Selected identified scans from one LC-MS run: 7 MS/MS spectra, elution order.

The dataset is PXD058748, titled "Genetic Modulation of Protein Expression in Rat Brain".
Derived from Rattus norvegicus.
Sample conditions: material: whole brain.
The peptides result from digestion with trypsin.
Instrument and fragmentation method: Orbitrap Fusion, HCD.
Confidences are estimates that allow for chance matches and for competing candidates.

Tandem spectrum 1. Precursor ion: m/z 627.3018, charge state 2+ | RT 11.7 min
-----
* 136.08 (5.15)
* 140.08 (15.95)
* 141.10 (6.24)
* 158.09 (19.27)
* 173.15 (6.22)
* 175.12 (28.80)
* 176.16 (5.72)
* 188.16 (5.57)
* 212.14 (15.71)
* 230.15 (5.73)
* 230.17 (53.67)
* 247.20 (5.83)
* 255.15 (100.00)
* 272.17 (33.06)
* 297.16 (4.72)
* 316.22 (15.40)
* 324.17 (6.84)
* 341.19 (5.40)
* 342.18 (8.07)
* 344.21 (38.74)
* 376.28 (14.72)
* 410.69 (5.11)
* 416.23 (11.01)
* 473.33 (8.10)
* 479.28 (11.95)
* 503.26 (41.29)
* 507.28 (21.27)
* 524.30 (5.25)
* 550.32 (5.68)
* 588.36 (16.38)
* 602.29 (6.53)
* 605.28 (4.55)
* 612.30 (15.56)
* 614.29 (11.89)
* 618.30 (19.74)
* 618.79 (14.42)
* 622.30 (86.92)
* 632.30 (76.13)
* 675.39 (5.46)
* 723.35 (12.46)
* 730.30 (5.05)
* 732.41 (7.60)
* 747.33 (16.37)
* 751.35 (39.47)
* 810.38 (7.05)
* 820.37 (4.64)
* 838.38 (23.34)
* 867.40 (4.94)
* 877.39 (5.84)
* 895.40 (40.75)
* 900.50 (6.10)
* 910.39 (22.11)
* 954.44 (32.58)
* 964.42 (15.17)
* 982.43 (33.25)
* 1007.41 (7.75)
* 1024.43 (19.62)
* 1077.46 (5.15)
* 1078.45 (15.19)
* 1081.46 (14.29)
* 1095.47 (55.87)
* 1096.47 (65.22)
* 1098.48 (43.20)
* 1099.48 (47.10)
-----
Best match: [+229.1629]-NYDESGSPR (0.99)
Identified fragments:
136.08 imm. Y
158.09 y1-NH3
175.12 y1
230.17 intact tag
255.15 y2-NH3
272.17 y2
316.22 a1
341.19 y3-H2O
342.18 y3-NH3
344.21 b1
416.23 y4
479.28 a2
503.26 y5
507.28 b2
605.28 b3-NH3
614.29 y6-H2O
618.30 p-H2O++
618.79 p-NH3++
622.30 b3
632.30 y6
723.35 a4
730.30 y7-NH3
747.33 y7
751.35 b4
810.38 a5
820.37 b5-H2O
838.38 b5
867.40 a6
877.39 b6-H2O
895.40 b6
910.39 y8
954.44 a7
964.42 b7-H2O
982.43 b7

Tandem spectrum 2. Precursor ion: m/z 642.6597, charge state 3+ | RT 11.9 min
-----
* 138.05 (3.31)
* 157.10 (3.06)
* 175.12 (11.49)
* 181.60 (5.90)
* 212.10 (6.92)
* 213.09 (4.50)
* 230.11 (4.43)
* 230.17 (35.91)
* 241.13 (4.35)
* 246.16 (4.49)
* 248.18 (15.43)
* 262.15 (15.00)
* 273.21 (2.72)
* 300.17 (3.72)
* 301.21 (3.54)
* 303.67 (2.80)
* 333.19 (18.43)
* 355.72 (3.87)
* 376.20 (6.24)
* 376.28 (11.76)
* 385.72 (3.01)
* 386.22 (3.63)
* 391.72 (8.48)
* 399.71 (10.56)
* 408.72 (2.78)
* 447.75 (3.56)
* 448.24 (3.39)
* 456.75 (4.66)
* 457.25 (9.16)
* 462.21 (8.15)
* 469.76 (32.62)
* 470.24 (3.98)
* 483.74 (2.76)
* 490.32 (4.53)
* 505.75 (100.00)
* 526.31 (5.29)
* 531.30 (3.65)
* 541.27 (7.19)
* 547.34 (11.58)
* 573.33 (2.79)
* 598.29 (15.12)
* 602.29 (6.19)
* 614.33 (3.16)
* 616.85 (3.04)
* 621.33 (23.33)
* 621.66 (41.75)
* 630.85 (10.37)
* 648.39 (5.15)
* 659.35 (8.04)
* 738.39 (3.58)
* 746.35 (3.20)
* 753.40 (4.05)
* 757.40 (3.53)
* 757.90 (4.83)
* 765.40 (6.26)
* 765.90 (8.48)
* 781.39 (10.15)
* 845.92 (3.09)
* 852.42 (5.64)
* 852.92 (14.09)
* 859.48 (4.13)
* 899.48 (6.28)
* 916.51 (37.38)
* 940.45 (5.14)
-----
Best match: [+229.1629]-ATEQEK[+229.1629]DAM[+15.9949]DSAR (0.90)
Identified fragments:
175.12 y1
230.17 intact tag
273.21 a1
301.21 b1
333.19 y3
531.30 b3
573.33 b6++
602.29 y6-CH4SO
621.33 p-CH4SO+++
621.66 p-CH4SO+++ M+1
630.85 b7++
659.35 b4

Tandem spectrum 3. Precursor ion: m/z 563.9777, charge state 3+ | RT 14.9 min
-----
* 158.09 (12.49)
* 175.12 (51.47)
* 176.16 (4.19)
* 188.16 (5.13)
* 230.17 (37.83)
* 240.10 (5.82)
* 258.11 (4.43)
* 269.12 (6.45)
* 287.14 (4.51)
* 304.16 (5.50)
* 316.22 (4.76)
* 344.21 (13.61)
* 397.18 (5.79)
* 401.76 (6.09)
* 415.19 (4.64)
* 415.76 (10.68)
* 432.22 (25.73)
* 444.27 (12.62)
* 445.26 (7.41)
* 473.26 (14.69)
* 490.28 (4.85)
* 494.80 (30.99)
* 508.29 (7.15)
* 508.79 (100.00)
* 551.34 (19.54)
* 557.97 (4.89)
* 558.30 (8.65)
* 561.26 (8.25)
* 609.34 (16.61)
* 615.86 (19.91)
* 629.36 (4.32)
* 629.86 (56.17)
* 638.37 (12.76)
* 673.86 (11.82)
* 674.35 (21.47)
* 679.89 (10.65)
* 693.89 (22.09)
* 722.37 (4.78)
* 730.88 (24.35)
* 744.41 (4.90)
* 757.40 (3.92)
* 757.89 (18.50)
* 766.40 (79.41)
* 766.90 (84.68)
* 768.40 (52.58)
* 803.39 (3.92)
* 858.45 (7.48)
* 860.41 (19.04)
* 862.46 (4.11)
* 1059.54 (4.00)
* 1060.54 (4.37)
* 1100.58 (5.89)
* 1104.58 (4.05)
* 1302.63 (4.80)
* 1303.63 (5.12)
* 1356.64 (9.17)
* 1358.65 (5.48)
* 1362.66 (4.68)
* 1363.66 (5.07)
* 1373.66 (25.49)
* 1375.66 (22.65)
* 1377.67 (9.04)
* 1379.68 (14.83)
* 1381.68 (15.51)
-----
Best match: [+229.1629]-NEK[+229.1629]GEIEQER (0.99)
Identified fragments:
158.09 y1-NH3
175.12 y1
230.17 intact tag
240.10 internal EQ-H2O
258.11 internal EQ
287.14 y2-NH3
304.16 y2
316.22 a1
344.21 b1
415.19 y3-NH3
415.76 b3++
432.22 y3
444.27 b4++
445.26 a2
473.26 b2
508.79 b5++
557.97 p-H2O+++
558.30 p-NH3+++
561.26 y4
609.34 y8++
629.86 b7++
673.86 y9++
674.35 y5
693.89 b8++
803.39 y6
860.41 y7

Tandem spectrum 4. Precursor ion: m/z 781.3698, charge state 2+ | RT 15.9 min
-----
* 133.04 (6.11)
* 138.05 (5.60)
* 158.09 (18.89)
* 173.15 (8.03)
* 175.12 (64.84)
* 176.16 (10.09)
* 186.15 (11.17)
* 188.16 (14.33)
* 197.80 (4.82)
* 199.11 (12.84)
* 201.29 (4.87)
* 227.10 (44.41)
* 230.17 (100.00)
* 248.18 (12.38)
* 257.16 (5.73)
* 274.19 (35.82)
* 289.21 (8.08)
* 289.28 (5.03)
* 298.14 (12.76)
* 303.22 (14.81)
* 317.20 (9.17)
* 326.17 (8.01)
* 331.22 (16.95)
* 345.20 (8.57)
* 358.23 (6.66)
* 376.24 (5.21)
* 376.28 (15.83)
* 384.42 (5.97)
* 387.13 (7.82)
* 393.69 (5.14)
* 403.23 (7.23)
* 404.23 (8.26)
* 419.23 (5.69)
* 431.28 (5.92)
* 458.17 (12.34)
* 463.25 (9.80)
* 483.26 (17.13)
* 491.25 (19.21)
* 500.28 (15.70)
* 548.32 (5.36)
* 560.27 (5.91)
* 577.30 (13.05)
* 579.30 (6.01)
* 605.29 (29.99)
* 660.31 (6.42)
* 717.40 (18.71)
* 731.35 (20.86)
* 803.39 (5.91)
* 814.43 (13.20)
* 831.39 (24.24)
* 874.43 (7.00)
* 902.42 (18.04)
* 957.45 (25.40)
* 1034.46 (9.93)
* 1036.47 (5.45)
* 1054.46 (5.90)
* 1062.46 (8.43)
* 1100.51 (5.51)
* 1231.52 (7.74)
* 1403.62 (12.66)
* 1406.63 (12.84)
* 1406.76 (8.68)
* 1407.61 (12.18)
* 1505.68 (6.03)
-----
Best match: [+229.1629]-TC[+57.0215]NPEAC[+57.0215]PEVR (0.99)
Identified fragments:
133.04 imm. C(cam)
158.09 y1-NH3
175.12 y1
199.11 internal PE-CO
227.10 internal PE
230.17 intact tag
257.16 y2-NH3
274.19 y2
298.14 internal PEA
303.22 a1
326.17 internal PEV
331.22 b1
387.13 internal C[+57.0215]PE
403.23 y3
458.17 internal PEAC[+57.0215]
463.25 a2
483.26 y4-NH3
491.25 b2
500.28 y4
577.30 a3
605.29 b3
660.31 y5
731.35 y6
803.39 a5
831.39 b5
874.43 a6
902.42 b6
957.45 y8
1034.46 a7
1054.46 y9-NH3
1062.46 b7
1231.52 y10

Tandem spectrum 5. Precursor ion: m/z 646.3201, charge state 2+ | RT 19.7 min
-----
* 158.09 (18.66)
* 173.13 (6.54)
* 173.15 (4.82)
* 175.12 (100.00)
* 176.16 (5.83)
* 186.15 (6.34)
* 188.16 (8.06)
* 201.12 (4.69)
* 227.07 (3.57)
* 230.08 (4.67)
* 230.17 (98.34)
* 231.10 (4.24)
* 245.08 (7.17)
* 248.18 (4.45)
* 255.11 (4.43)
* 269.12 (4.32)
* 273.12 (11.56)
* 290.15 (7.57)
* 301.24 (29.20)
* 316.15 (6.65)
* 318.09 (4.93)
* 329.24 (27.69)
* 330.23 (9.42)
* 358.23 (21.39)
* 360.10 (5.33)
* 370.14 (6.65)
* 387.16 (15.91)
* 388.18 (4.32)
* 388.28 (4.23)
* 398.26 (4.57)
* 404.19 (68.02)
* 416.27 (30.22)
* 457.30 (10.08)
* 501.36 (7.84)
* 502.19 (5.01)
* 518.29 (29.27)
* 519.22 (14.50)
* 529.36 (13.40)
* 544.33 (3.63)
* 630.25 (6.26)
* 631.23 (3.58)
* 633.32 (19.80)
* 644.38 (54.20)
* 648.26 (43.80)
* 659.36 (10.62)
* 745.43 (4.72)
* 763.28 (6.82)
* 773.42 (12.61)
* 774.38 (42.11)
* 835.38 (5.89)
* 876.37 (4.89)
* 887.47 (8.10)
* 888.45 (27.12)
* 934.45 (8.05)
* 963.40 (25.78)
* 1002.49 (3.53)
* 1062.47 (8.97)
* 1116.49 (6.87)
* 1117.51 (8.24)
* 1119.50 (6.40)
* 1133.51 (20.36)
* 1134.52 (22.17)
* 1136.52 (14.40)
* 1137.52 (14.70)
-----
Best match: [+229.1629]-VSLDEDNDR (0.99)
Identified fragments:
158.09 y1-NH3
173.13 internal SL-CO
175.12 y1
201.12 internal SL
227.07 internal DE-H2O
230.08 internal DN
230.17 intact tag
245.08 internal DE
273.12 y2-NH3
290.15 y2
301.24 a1
316.15 internal SLD
329.24 b1
360.10 internal DED
387.16 y3-NH3
388.28 a2
398.26 b2-H2O
404.19 y3
416.27 b2
501.36 a3
502.19 y4-NH3
519.22 y4
529.36 b3
630.25 y5-H2O
631.23 y5-NH3
644.38 b4
648.26 y5
745.43 a5
763.28 y6
773.42 b5
876.37 y7
888.45 b6
963.40 y8
1002.49 b7
1117.51 b8
Likely interfering peptide: [+229.1629]-QVSDDLTER/2 at m/z 646.34, with b2 457.30, y4 518.29, b3 544.33, y5 633.32, b4 659.36, b5 774.38, y7 835.38, b6 887.47, y8 934.45

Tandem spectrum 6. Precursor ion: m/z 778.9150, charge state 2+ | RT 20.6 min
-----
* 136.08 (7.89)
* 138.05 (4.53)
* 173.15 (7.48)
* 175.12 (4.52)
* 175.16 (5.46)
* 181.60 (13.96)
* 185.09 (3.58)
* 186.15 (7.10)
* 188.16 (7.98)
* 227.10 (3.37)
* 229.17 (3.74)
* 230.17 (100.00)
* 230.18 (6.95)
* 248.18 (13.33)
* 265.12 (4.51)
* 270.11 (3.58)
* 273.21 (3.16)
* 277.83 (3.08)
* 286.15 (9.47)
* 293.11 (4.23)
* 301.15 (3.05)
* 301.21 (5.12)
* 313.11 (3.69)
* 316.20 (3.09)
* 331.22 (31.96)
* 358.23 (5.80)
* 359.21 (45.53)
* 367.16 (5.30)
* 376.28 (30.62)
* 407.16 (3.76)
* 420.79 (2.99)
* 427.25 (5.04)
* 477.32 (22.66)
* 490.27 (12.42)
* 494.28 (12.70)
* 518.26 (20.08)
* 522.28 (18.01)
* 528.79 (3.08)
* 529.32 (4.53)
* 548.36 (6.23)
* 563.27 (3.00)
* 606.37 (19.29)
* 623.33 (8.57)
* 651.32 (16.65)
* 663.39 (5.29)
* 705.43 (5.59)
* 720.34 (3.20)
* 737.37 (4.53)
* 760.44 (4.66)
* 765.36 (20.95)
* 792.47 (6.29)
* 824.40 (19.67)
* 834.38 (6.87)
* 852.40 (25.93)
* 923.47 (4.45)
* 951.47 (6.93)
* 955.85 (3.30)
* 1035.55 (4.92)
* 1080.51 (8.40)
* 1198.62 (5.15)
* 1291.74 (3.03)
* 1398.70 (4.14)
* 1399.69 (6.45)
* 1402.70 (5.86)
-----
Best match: [+229.1629]-EYENSVETK[+229.1629] (0.99)
Identified fragments:
136.08 imm. Y
230.17 intact tag
265.12 internal YE-CO
293.11 internal YE
301.15 internal NSV
331.22 a1
359.21 b1
376.28 y1
407.16 internal YEN
477.32 y2
494.28 a2
522.28 b2
606.37 y3
623.33 a3
651.32 b3
705.43 y4
737.37 a4
765.36 b4
792.47 y5
824.40 a5
834.38 b5-H2O
852.40 b5
923.47 a6
951.47 b6
1035.55 y7
1080.51 b7
1198.62 y8

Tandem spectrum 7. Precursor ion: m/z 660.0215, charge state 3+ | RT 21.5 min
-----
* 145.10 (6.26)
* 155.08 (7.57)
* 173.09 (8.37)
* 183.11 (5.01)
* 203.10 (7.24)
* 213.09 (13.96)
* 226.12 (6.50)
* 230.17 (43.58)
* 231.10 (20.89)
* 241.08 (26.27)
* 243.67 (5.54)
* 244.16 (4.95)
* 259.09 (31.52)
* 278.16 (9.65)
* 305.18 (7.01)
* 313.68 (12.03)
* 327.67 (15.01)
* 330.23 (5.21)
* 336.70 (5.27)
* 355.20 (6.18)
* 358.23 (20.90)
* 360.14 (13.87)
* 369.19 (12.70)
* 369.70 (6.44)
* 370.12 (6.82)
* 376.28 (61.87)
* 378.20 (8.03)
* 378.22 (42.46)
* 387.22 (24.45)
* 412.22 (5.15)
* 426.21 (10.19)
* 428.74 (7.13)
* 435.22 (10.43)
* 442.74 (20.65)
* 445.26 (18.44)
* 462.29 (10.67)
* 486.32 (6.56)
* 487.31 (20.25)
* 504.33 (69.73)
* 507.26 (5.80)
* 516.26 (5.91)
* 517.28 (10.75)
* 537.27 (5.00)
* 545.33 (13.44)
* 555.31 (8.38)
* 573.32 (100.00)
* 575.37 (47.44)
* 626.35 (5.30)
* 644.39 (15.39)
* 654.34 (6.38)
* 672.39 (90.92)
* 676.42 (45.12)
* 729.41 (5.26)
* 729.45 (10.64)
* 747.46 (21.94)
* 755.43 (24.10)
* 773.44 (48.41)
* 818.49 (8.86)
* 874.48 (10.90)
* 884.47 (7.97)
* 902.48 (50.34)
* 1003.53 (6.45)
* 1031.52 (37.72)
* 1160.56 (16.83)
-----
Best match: [+229.1629]-QSQVTEEEAATAQK[+229.1629] (0.99)
Identified fragments:
145.10 internal AT-CO
155.08 internal AT-H2O
173.09 internal AT
203.10 internal TE-CO
213.09 internal TE-H2O
230.17 intact tag
231.10 internal TE
241.08 internal EE-H2O
244.16 y2-NH3++
259.09 internal EE
330.23 a1
358.23 b1
360.14 internal TEE
376.28 y1
445.26 b2
486.32 y2-H2O
487.31 y2-NH3
504.33 y2
545.33 a3
555.31 b3-H2O
573.32 b3
575.37 y3
644.39 a4
654.34 p-NH3+++
672.39 b4
676.42 y4
729.45 y5-H2O
747.46 y5
755.43 b5-H2O
773.44 b5
818.49 y6
874.48 a6
884.47 b6-H2O
902.48 b6
1003.53 a7
1031.52 b7
1160.56 b8